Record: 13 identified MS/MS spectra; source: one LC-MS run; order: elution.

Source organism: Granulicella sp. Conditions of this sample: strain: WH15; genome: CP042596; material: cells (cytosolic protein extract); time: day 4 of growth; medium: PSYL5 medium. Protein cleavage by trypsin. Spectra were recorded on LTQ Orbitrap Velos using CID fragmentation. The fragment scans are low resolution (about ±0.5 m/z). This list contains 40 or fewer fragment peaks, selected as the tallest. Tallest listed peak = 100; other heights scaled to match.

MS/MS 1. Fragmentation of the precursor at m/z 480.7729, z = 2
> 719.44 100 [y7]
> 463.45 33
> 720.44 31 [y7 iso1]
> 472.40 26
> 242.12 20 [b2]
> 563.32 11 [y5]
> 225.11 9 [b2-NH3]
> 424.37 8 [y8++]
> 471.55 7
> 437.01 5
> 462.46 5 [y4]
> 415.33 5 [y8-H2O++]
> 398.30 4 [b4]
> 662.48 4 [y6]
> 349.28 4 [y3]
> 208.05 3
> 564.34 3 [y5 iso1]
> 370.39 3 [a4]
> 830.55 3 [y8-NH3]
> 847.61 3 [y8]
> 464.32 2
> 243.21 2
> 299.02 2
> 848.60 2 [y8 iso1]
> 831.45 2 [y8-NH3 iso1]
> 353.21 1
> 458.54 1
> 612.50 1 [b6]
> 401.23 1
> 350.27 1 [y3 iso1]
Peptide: LQGVTISDK
Confidence: 0.99
Other contenders: n/a

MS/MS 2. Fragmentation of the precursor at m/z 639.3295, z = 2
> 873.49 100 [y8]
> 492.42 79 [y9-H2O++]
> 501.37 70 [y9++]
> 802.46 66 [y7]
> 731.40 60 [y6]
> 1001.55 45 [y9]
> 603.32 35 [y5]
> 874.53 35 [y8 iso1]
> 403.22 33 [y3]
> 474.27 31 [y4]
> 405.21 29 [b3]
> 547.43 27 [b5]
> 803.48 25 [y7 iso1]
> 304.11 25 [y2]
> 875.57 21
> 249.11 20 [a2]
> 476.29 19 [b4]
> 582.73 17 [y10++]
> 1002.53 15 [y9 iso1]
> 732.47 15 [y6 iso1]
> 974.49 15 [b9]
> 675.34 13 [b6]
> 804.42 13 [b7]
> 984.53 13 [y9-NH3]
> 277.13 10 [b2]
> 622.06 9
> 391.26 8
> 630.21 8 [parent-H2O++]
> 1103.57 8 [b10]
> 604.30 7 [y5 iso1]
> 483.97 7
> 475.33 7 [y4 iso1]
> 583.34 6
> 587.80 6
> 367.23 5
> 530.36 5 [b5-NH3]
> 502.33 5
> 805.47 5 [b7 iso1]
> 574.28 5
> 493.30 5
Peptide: LYQAAQEAVER
Confidence: 0.99
Other contenders: n/a

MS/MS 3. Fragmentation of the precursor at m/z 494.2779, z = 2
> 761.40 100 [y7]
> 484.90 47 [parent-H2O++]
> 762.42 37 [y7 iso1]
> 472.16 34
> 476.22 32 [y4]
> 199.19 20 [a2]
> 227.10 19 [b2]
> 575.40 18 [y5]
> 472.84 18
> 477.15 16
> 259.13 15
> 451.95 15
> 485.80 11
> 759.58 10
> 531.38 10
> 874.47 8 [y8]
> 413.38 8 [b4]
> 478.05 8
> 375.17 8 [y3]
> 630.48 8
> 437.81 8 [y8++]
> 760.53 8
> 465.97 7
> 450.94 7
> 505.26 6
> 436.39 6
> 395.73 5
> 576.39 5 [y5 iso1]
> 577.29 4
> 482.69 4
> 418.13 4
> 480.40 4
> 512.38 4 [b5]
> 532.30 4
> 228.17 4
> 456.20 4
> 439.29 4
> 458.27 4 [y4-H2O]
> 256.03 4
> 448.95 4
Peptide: ILGEVTAER
Confidence: 0.99
Other contenders: n/a

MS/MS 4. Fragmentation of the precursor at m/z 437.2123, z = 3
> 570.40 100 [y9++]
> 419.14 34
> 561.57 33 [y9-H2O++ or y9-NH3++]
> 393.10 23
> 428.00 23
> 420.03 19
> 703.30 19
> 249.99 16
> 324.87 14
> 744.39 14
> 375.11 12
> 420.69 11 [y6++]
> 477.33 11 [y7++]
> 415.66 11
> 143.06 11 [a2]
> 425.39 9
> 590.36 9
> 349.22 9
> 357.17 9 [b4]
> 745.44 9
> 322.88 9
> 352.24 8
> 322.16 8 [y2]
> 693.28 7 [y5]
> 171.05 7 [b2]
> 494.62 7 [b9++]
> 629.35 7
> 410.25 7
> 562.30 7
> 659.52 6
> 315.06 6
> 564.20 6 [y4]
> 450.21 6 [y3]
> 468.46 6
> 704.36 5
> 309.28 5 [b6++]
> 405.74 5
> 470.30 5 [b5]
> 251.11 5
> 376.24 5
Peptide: AVGELM(+15.99)ENQFR
Confidence: 0.99
Other contenders: n/a

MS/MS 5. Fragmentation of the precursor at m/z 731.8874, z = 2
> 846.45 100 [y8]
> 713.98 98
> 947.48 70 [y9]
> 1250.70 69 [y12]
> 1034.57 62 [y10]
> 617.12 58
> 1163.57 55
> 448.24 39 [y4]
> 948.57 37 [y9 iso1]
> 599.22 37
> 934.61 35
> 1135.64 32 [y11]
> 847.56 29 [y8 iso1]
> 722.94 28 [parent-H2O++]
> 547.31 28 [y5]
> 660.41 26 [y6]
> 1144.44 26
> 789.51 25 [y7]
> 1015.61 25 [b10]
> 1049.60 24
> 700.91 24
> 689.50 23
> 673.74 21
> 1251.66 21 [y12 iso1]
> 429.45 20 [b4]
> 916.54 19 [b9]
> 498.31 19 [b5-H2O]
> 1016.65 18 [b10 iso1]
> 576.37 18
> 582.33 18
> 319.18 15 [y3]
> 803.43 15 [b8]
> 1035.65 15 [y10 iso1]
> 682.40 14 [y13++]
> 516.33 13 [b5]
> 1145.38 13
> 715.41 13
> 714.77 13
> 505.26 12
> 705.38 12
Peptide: VLDTSTGEIVETAK
Confidence: 0.99
Other contenders: n/a

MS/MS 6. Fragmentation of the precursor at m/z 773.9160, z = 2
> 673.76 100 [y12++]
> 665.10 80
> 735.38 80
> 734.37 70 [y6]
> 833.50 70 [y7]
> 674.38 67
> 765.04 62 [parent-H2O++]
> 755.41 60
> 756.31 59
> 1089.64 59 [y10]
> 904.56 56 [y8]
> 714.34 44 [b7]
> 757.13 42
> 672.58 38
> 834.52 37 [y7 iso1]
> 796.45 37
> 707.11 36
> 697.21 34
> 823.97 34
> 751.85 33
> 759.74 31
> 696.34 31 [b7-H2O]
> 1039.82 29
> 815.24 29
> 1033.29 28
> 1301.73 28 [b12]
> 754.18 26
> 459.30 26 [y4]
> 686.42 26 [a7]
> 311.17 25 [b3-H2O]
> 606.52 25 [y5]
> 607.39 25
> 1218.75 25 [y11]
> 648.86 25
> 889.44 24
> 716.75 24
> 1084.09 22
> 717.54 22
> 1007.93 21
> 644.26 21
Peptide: SLQEGQAVQFNVVK
Confidence: 0.99
Other contenders: n/a

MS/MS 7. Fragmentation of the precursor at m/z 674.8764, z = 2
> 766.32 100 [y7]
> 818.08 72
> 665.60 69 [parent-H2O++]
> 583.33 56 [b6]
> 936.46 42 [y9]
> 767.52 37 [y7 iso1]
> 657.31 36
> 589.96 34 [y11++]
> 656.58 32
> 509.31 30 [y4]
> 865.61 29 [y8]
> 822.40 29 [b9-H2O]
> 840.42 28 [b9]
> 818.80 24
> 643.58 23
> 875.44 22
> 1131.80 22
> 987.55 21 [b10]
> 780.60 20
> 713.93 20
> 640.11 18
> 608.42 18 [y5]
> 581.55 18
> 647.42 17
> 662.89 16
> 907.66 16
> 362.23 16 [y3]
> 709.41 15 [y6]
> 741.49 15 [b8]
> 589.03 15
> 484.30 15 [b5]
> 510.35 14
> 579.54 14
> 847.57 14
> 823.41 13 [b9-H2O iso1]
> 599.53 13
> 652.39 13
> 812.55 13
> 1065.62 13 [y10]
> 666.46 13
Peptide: AVLEAVGTVFTNK
Confidence: 0.99
Other contenders: n/a

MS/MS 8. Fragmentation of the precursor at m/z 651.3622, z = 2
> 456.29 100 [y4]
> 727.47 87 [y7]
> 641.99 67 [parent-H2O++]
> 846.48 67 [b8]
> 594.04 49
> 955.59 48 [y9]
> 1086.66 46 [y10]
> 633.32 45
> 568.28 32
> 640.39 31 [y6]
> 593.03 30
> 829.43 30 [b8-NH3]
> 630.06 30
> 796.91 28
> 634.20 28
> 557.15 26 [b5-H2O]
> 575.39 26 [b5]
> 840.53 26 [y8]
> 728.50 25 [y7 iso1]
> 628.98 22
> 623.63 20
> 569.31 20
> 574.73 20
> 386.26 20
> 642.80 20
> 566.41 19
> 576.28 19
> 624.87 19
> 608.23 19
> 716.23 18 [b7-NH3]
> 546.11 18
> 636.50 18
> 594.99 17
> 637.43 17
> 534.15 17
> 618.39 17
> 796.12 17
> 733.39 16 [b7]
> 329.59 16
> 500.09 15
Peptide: NTMDISAIPVLK
Confidence: 0.99
Other contenders: n/a

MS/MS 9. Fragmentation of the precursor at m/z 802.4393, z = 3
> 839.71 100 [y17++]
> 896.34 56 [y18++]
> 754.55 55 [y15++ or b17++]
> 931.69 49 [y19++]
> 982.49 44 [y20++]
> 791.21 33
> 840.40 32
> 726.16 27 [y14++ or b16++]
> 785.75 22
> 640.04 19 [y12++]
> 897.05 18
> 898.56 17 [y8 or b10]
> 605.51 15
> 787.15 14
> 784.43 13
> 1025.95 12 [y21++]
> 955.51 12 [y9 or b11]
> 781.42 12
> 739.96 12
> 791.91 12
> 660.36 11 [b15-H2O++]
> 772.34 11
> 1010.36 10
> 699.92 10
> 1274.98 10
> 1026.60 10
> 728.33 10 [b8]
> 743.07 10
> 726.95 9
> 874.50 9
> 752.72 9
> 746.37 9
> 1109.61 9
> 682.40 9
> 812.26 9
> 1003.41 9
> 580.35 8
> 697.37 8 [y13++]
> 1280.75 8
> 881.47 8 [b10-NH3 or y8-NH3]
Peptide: GIGQSTAIGIGGDPIIGTTHIDALK
Confidence: 0.90
Other contenders: n/a

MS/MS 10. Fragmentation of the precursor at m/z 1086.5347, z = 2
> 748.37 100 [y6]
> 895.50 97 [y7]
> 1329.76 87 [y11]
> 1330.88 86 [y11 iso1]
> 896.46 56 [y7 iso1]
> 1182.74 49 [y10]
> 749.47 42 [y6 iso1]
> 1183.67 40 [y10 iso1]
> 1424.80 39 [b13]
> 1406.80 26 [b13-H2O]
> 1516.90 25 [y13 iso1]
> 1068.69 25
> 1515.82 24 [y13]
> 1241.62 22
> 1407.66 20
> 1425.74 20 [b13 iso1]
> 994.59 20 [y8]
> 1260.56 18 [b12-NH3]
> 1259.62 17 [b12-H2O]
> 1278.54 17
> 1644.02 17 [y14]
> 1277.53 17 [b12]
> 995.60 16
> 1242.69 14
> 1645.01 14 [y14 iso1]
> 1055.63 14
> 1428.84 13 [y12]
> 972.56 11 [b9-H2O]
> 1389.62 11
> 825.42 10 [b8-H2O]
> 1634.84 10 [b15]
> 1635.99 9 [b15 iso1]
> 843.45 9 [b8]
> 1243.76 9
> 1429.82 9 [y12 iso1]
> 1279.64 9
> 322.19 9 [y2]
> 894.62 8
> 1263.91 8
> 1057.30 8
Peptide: EDNGLQSVFTSVFPITDFR
Confidence: 0.99
Other contenders: n/a

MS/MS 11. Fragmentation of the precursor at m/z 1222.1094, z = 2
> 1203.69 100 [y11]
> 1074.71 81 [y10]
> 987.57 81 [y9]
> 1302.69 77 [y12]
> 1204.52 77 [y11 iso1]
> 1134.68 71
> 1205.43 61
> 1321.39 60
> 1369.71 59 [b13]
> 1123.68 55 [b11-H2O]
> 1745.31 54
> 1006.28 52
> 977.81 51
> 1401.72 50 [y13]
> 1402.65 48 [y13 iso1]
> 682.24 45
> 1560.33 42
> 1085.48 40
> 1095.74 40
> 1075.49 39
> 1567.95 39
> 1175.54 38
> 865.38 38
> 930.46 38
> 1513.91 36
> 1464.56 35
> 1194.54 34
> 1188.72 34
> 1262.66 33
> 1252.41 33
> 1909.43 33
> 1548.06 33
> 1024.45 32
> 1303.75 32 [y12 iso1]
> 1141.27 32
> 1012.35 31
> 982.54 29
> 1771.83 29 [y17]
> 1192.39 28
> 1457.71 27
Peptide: LDWASVGAEIVVESTGFFTDATK
Confidence: 0.90
Other contenders: n/a

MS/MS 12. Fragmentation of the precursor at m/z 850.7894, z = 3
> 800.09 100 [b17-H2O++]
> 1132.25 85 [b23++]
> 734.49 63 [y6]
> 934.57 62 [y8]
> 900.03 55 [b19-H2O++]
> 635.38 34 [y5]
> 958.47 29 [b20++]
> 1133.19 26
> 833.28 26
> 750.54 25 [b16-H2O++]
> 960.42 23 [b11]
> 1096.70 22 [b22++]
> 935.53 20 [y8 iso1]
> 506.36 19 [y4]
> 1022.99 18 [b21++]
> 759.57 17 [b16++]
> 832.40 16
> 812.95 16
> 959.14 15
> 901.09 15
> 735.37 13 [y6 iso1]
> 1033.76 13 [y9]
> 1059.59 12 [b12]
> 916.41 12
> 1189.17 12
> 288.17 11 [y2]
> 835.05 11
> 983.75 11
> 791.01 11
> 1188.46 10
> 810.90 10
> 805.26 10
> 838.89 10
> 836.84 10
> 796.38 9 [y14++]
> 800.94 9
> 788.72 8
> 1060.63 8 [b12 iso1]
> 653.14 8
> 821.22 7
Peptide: AGTM(+15.99)LGSGGIVVLDETVSIVEFALR
Confidence: 0.90
Other contenders: n/a

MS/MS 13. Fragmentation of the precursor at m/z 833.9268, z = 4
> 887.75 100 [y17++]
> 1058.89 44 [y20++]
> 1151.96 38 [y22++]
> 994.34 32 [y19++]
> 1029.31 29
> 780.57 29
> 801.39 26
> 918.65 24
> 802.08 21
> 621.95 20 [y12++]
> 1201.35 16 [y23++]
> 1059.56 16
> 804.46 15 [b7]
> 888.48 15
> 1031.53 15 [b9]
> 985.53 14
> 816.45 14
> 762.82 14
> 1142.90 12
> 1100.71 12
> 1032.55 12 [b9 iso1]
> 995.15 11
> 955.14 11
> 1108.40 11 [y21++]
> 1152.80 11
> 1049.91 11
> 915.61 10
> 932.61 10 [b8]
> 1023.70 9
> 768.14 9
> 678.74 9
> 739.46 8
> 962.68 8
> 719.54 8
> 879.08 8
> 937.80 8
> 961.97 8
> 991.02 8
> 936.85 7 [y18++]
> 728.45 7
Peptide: TFIAEELQVSVENVTAFVLGGHGDTM(+15.99)VPLSR
Confidence: 0.90
Other contenders: n/a